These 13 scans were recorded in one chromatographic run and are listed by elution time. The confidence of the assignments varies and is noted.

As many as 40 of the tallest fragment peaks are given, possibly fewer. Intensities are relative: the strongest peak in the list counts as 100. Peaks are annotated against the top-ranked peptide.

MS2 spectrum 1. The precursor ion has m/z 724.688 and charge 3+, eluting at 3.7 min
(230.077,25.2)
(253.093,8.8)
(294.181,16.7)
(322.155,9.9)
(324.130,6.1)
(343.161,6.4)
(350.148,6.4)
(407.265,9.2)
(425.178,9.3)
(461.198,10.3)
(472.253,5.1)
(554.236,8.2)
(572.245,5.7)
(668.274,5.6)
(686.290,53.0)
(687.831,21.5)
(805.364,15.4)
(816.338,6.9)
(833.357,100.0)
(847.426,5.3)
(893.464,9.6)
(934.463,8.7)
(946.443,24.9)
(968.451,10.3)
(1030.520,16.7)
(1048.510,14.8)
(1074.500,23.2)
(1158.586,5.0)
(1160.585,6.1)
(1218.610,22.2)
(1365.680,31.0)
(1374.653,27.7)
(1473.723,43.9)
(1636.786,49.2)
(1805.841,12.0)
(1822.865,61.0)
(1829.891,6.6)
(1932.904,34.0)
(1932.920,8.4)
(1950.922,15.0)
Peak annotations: 472.253 [y4], 847.426 [y7 +FDI], 934.463 [y8 +S], 1048.510 [y9 +N], 1218.610 [y11 +GL], 1365.680 [y12 +F], 1829.891 [y16], 230.077 [b2 +NN(+0.98)], 343.161 [b3 +L]
Proposed peptide: NN(+0.98)LYGMIFGLNSFDITSHK
Posterior probability: 0.55
Could also be: N(+0.98)NLYGMIFGLNSFDITSHK [0.35]

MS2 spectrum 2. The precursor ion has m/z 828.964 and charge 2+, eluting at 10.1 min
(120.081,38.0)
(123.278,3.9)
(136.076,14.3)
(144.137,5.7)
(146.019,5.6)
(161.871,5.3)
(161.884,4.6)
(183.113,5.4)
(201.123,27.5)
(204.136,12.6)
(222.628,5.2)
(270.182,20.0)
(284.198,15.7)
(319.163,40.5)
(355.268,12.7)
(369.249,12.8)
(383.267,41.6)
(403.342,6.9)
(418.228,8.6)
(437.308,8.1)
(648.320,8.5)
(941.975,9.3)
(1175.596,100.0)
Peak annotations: 204.136 [y2 +GK], 319.163 [y3 +N(+0.98)], 418.228 [y4 +V], 648.320 [y6 +TE], 1175.596 [y10], 270.182 [b3 +VGI], 383.267 [b4 +L], 355.268 [a4], 284.198 [internal-GIL]
Proposed peptide: VGILVWDLITEVN(+0.98)GK
Posterior probability: 0.98
Bonds covered: 7 of 14

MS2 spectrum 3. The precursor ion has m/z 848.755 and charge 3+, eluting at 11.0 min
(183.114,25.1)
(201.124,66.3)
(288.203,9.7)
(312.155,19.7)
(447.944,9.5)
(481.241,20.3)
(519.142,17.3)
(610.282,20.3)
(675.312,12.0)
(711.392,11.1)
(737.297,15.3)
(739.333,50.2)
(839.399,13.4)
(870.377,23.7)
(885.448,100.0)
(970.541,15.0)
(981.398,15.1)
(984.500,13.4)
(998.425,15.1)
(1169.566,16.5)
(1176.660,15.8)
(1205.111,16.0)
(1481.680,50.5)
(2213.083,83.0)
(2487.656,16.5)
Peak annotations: 481.241 [y4], 610.282 [y5 +E], 739.333 [y6 +E], 870.377 [y7 +M], 998.425 [y8 +Q], 201.124 [b2 +LS], 981.398 [y8-NH3], 183.114 [b2-H2O], 312.155 [b3-H2O]
Proposed peptide: LSEPFLDRIDLFVQMEEGNYK selected as M+1
Posterior probability: 0.90
Bonds covered: 6 of 20

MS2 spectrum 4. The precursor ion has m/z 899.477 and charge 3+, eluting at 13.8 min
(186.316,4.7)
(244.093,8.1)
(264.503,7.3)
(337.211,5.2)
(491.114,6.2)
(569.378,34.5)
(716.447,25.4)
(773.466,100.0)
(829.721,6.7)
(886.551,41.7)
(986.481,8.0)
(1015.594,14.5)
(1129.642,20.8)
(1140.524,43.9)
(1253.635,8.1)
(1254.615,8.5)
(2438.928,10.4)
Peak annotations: 569.378 [y5], 716.447 [y6 +F], 773.466 [y7 +G], 886.551 [y8 +I], 1015.594 [y9 +E], 1129.642 [y10 +N], 1140.524 [b10], 244.093 [internal-NE]
Proposed peptide: GRYAYSELEALEAINEIGFPAIIR selected as M+1
Posterior probability: 0.90
Bonds covered: 7 of 23

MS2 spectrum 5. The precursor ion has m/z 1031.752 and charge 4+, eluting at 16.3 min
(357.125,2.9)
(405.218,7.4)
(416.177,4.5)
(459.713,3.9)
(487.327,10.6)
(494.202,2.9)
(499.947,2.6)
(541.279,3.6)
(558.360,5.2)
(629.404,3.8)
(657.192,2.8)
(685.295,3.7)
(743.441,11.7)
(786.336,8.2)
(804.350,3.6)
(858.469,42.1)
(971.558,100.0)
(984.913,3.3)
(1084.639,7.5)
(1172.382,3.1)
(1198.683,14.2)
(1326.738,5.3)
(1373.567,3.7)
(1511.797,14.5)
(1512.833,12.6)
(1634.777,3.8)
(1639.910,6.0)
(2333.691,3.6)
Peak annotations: 487.327 [y4], 558.360 [y5 +A], 629.404 [y6 +A], 743.441 [y7 +N], 858.469 [y8 +N(+0.98)], 971.558 [y9 +L], 1084.639 [y10 +I], 1198.683 [y11 +N], 1326.738 [y12 +Q], 804.350 [b10], 685.295 [b9-H2O], 786.336 [b10-H2O], 416.177 [internal-SEQA]
Proposed peptide: NGTSGASGATGQNGQTYSEQAIQYLQGQQNILN(+0.98)NAANLLK
Posterior probability: 0.85
Bonds covered: 10 of 39

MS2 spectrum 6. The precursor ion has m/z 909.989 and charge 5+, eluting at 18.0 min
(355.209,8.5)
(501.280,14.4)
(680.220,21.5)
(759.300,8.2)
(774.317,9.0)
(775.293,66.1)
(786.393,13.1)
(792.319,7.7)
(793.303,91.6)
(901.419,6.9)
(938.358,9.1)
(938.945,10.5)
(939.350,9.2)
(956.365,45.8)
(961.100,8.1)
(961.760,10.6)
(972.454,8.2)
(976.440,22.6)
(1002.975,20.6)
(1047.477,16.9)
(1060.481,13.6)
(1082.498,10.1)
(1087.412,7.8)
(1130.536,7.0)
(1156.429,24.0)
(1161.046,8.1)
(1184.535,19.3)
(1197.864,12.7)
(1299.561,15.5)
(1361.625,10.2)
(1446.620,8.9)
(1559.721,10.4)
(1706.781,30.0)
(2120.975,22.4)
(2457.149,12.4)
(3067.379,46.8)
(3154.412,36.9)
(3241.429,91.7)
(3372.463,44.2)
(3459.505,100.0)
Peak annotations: 355.209 [y3 +HAK], 976.440 [y8], 1047.477 [y9 +A], 1184.535 [y10 +H], 1299.561 [y11 +D], 1446.620 [y12 +F], 1559.721 [y13 +L], 1706.781 [y14 +F], 938.945 [y16++ +GL], 1002.975 [y18++ +GA], 1060.481 [y19++ +D], 2457.149 [y22 +HSL], 961.100 [y25+++ +C(+57.02)YT], 3067.379 [y26 +W], 3154.412 [y27 +S], 3241.429 [y28 +S], 3372.463 [y29 +M], 3459.505 [y30 +S], 680.220 [b6], 793.303 [b7 +L], 956.365 [b8 +Y], 1087.412 [b9 +M], 775.293 [b7-H2O], 938.358 [b8-H2O], 939.350 [b8-NH3], 1156.429 [b10-H2O]
Proposed peptide: EM(+15.99)N(+0.98)SSNLYMSMSSWC(+57.02)YTHSLDGAGLFLFDHAAEEYEHAK
Posterior probability: 0.55
Could also be: EM(+15.99)NSSN(+0.98)LYMSMSSWC(+57.02)YTHSLDGAGLFLFDHAAEEYEHAK [0.40]

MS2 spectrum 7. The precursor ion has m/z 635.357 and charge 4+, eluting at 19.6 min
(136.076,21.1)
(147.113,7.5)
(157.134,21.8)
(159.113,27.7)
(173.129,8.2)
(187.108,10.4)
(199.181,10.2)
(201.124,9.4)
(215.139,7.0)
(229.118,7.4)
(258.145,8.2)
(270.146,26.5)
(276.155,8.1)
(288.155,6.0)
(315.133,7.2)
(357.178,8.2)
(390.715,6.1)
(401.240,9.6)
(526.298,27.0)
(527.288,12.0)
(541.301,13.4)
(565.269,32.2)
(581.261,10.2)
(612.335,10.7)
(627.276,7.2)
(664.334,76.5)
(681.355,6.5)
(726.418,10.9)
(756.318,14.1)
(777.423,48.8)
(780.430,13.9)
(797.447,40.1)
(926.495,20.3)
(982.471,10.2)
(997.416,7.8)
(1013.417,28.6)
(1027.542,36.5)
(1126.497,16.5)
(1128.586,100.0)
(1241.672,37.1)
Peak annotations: 147.113 [y1 +K], 526.298 [y4 +HEI], 726.418 [y6 +TV], 797.447 [y7 +A], 926.495 [y8 +E], 1027.542 [y9 +T], 1128.586 [y10 +T], 1241.672 [y11 +L], 541.301 [b5], 612.335 [b6 +A], 390.715 [y7-NH3++], 780.430 [b8-H2O], 157.134 [a2], 159.113 [internal-VS-CO], 173.129 [internal-SL-CO], 187.108 [internal-VS], 201.124 [internal-SL], 215.139 [internal-LT], 258.145 [internal-AVS], 270.146 [internal-SSL-H2O], 288.155 [internal-SSL], 315.133 [internal-QN(+0.98)A], 357.178 [internal-LQN(+0.98)], 401.240 [internal-SSLL]
Proposed peptide: IALQN(+0.98)AVSVSSLLLTTEATVHEIK
Posterior probability: 0.75
Could also be: IALQ(+0.98)NAVSVSSLLLTTEATVHEIK [0.15]

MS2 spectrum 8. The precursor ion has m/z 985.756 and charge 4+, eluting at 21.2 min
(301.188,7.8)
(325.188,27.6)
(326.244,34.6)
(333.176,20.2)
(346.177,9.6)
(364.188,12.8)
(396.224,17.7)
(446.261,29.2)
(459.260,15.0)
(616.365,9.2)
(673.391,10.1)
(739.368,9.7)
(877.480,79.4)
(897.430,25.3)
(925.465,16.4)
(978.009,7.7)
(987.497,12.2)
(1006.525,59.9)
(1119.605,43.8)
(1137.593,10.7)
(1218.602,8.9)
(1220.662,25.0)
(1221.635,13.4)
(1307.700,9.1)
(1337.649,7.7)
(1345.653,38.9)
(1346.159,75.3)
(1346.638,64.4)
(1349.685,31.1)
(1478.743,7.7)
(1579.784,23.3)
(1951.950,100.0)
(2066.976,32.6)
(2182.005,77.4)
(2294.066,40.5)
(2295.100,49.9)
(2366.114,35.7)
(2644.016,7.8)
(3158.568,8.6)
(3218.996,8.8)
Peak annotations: 1579.784 [y12], 1951.950 [y16], 2066.976 [y17 +D], 2182.005 [y18 +N(+0.98)], 2295.100 [y19 +L], 2366.114 [y20 +A], 1345.653 [y23++ +PNL], 897.430 [y23+++], 326.244 [b3 +LVI], 1119.605 [b10-H2O], 325.188 [internal-LPN], 396.224 [internal-PNLA], 1346.159 [y23++ isotope]
Proposed peptide: LVIVSFTDYVLPNLALN(+0.98)DGSLDANYFQHRPYLDR
Posterior probability: 0.55

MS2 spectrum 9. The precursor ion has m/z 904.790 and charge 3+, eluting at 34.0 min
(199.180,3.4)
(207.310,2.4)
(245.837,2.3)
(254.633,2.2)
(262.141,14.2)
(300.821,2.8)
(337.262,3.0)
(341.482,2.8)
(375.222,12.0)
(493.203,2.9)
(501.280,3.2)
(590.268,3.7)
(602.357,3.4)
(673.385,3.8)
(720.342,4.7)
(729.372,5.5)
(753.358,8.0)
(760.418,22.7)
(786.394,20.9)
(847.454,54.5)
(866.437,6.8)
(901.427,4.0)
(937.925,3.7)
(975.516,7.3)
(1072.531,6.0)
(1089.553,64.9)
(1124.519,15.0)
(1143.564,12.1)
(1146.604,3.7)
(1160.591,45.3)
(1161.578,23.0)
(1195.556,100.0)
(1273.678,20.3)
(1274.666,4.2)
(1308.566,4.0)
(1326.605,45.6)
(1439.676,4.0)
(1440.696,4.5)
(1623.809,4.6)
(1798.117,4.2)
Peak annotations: 262.141 [y2 +DK], 375.222 [y3 +L], 602.357 [y5 +NL], 673.385 [y6 +A], 760.418 [y7 +S], 847.454 [y8 +S], 975.516 [y9 +Q], 1089.553 [y10 +N], 1160.591 [y11 +A], 1273.678 [y12 +L], 753.358 [b7], 866.437 [b8 +I], 1124.519 [b10 +EE], 1195.556 [b11 +A], 1326.605 [b12 +M], 1439.676 [b13 +L], 720.342 [b13++], 1623.809 [b15 +LA], 1072.531 [y10-NH3], 1143.564 [y11-NH3], 786.394 [y15-NH3++], 1308.566 [b12-H2O]
Proposed peptide: ESNAHTLIEEAMLLANQSSANLLDK
Posterior probability: 0.99
Bonds covered: 15 of 24
Specificity: one end was not made by the enzyme

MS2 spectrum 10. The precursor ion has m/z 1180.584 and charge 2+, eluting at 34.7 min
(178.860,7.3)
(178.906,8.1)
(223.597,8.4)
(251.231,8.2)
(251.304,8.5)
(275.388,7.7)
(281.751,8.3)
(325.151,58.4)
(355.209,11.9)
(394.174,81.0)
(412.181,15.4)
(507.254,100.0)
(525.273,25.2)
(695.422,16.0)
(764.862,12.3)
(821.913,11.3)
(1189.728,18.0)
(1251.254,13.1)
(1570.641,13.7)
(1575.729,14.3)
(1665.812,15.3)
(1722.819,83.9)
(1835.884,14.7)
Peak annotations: 355.209 [y3 +HAK], 695.422 [y6 +NIL], 1575.729 [y13], 1722.819 [y14 +F], 1835.884 [y15 +I], 325.151 [b4], 412.181 [b5 +S], 525.273 [b6 +L], 394.174 [b5-H2O], 507.254 [b6-H2O]
Proposed peptide: AN(-17.03)GVSLIFC(+57.02)EEDAYLNILHAK
Posterior probability: 0.35

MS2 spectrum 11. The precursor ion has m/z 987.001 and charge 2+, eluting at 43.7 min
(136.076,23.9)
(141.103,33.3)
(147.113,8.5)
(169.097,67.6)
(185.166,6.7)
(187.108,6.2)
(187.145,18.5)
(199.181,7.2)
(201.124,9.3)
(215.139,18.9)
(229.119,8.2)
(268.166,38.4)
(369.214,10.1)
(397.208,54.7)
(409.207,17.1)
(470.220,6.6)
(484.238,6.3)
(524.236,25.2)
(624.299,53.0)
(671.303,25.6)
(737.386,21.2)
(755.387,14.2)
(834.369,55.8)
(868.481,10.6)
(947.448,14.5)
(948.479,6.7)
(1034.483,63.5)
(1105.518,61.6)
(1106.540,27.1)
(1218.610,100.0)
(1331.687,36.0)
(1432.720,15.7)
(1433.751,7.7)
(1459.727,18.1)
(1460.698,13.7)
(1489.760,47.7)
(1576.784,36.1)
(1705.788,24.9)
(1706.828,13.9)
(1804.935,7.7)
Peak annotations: 147.113 [y1 +K], 409.207 [y3 +FD], 524.236 [y4 +D], 671.303 [y5 +F], 834.369 [y6 +Y], 947.448 [y7 +I], 1034.483 [y8 +S], 1105.518 [y9 +A], 1218.610 [y10 +I], 1331.687 [y11 +I], 1432.720 [y12 +T], 1489.760 [y13 +G], 1576.784 [y14 +S], 169.097 [b2 +PA], 268.166 [b3 +V], 397.208 [b4 +E], 484.238 [b5 +S], 755.387 [b8 +GTI], 868.481 [b9 +I], 624.299 [b7-H2O], 737.386 [b8-H2O], 141.103 [a2], 369.214 [a4], 187.145 [internal-TI-CO], 201.124 [internal-SI], 215.139 [internal-TI], 229.119 [internal-VE], 136.076 [imm. Y]
Proposed peptide: PAVESGTIIASIYFDFDK
Posterior probability: 0.99
Bonds covered: 15 of 17

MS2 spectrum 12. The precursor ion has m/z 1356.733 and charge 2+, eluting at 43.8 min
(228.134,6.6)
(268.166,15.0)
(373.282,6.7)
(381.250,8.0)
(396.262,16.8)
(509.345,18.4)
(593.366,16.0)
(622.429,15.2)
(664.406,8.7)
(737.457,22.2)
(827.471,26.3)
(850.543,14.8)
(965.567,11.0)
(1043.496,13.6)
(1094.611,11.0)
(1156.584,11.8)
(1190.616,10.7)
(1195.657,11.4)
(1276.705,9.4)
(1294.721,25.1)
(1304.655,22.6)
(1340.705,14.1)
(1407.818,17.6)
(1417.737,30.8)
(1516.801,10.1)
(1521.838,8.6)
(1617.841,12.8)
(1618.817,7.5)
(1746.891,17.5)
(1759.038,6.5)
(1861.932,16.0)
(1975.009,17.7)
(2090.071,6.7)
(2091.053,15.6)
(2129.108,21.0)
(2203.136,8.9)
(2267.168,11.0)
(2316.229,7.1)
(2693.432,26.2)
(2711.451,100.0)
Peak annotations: 373.282 [y3 +LIK], 593.366 [y5 +GY], 664.406 [y6 +A], 827.471 [y7 +Y], 1190.616 [y10 +TFD], 1304.655 [y11 +N], 1417.737 [y12 +L], 1516.801 [y13 +V], 1617.841 [y14 +T], 1746.891 [y15 +E], 1861.932 [y16 +D], 1975.009 [y17 +L], 2090.071 [y18 +D], 2203.136 [y19 +L], 2316.229 [y20 +I], 396.262 [b4], 509.345 [b5 +I], 622.429 [b6 +L], 737.457 [b7 +D], 850.543 [b8 +L], 965.567 [b9 +D], 1094.611 [b10 +E], 1195.657 [b11 +T], 1294.721 [b12 +V], 1407.818 [b13 +L], 1521.838 [b14 +N], 1276.705 [b12-H2O], 2711.451 [p], 228.134 [internal-LN], 268.166 [internal-PAV], 381.250 [internal-PAVI]
Proposed peptide: KPAVILDLDETVLNTFDYAGYLIK selected as M+1
Posterior probability: 0.99
Bonds covered: 15 of 23

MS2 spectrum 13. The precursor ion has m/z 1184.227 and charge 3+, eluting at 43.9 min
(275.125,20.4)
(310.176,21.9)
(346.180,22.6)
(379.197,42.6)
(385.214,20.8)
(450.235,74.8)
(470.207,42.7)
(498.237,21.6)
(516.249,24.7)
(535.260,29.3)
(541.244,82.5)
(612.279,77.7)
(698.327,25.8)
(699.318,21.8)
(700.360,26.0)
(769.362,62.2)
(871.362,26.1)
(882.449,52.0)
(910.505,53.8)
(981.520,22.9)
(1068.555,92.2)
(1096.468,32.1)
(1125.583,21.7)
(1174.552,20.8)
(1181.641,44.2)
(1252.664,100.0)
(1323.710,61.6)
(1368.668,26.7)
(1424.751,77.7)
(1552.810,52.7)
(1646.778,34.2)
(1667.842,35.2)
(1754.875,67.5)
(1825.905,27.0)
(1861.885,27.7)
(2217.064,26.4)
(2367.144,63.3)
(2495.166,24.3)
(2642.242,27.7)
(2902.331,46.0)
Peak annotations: 385.214 [y3 +THK], 700.360 [y6 +SEV], 910.505 [y8 +PL], 1125.583 [y10 +TN], 1368.668 [y12 +DQ], 1646.778 [y14 +FM], 1861.885 [y16 +SQ], 2217.064 [y20], 1174.552 [y21++ +M], 2495.166 [y22 +F], 2642.242 [y23 +F], 2902.331 [y25 +ME], 346.180 [b3 +MIT], 516.249 [b5-H2O]
Proposed peptide: MITSTIMEFFMGGQLSQFMDQTNPLSEVTHK selected as M+2
Posterior probability: 0.90
Bonds covered: 13 of 30

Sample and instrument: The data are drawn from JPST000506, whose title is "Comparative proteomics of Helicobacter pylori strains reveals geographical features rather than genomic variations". Recorded for this sample: organism: Helicobacter pylori. Protease: trypsin.